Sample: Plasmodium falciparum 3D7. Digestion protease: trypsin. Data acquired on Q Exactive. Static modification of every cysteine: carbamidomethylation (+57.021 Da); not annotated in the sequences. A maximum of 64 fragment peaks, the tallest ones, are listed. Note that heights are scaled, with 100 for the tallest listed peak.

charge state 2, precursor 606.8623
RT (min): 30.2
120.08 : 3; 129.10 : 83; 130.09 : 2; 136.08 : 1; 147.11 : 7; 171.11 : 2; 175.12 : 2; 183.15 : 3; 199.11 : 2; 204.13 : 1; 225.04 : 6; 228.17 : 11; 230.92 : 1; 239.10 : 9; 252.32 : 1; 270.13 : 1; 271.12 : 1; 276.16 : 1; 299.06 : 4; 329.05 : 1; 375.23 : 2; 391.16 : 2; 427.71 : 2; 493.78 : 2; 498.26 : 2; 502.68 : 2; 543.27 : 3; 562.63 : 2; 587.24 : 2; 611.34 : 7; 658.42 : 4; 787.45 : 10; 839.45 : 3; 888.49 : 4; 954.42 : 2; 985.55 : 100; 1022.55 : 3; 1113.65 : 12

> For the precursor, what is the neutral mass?
In daltons, 1211.710, from (m/z − 1.00728) × 2.

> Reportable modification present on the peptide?
No modification to report.

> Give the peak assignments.
147.11 y1 +K, 276.16 y2 +E, 375.23 y3 +V, 658.42 y6 +GLL, 787.45 y7 +E, 888.49 y8 +T, 985.55 y9 +P, 1113.65 y10 +K, 228.17 b2 +VK, 129.10 y1-H2O, 130.09 y1-NH3, 171.11 GL internal, 199.11 PT internal, 611.34 PTEGLL internal

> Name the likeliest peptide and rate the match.
1) VKPTEGLLVEK [0.99]

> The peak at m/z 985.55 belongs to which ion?
The signal at m/z 985.55 is annotated y9: the last 9 residues (PTEGLLVEK), charge 1+.

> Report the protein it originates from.
ADP-ribosylation factor, putative (PF3D7_0920500, Q8I2U8), residues 50 to 60.